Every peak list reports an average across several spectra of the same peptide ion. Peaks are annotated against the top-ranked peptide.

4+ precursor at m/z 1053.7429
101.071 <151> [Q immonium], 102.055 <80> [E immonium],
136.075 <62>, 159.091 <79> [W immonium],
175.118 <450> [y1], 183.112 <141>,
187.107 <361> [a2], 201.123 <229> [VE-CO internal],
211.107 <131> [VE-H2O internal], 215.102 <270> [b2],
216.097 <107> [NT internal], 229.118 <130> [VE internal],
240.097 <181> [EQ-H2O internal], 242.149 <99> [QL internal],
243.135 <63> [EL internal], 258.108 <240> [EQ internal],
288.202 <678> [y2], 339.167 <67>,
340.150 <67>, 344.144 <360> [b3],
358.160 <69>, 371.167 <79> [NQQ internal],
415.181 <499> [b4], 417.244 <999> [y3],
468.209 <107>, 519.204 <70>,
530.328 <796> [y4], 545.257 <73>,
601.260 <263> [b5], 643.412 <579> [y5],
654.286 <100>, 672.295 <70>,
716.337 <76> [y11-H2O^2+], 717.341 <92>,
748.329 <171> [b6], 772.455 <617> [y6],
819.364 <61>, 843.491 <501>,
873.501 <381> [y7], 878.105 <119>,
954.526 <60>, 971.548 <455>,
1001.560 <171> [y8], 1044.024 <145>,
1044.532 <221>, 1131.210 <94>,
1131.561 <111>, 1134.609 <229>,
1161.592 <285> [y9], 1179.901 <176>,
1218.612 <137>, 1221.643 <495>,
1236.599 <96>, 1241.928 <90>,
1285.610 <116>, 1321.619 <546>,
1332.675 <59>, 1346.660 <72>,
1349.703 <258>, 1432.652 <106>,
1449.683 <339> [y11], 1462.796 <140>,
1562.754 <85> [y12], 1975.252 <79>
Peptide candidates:
#1 DVEAWFNTQTEELNQQVVSSSEQLQC[+57.0215]C[+57.0215]QTEIIELR (prob. 99%)
Modifications: carbamidomethylation on C26 and carbamidomethylation on C27
Elemental formula: C177H279N49O66S2
Share of listed intensity explained: 63%
Stretches of unproven order: D1-V2, N7-Q23, Q25-C26

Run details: The sample was taken from Homo sapiens. Ion dissociation was performed by HCD.